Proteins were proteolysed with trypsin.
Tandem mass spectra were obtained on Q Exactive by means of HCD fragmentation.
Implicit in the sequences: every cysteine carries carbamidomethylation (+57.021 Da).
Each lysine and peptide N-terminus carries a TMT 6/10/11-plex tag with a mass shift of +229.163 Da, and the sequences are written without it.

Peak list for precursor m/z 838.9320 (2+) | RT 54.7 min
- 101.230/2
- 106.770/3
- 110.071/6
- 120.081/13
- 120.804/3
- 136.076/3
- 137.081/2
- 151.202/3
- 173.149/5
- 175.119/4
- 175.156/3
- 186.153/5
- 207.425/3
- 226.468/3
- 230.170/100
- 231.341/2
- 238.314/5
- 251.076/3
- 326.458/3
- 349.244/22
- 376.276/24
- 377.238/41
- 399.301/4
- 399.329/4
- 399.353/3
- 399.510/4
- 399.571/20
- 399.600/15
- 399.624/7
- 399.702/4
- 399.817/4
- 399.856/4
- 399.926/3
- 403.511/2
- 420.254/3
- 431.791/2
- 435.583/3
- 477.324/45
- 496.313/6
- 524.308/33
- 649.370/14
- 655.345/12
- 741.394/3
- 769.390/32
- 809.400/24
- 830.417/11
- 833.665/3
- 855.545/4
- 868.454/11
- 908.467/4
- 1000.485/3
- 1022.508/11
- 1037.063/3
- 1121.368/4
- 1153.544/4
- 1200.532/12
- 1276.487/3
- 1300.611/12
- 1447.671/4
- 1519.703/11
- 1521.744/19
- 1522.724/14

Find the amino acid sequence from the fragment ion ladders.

Precursor record: m/z 838.9320 | charge 2+ | neutral mass 1675.849 Da.

The y series is read from the C-terminus and starts from water plus a proton (19.018):
y1 376.276: +357.258 = K(+229.16)
y2 477.324: +101.048 = T
y4 649.370: +172.046 = maybe D + G; order not shown
y5 809.400: +160.030 = C(+57.02)
y6 908.467: +99.067 = V
y7 1022.508: +114.041 = N
y8 1153.544: +131.036 = M
y9 1300.611: +147.067 = F
From the final y ion to the whole peptide (MH+): 376.25 = F with the terminal +229.16

b ladder, starting at 1.007 for a proton, read from the N-terminus:
b1 377.238: +376.231 = F with the terminal +229.16
b2 524.308: +147.070 = F
b3 655.345: +131.037 = M
b4 769.390: +114.045 = N
b5 868.454: +99.064 = V
b ion 1200.532: +332.078 = an unread stretch
Last b ion to whole peptide (MH+, less water): 458.31 = maybe K(+229.16) + T; order not shown

So far the sequence reads FFMNVC[gap 172.046]TK, with masses in place of the unread parts.

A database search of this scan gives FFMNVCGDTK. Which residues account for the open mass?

172.046: GD, 172.048 by calculation
The whole peptide comes to 1675.847 Da, against 1675.849 measured.

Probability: 99%
Peak labels:
376.276,y1
477.324,y2
649.370,y4
809.400,y5
908.467,y6
1022.508,y7
1153.544,y8
1300.611,y9
377.238,b1
524.308,b2
655.345,b3
769.390,b4
868.454,b5
1200.532,b8
349.244,a1
496.313,a2
741.394,a4
830.417,prec-NH3++
120.081,imm. F
230.170,cleaved tag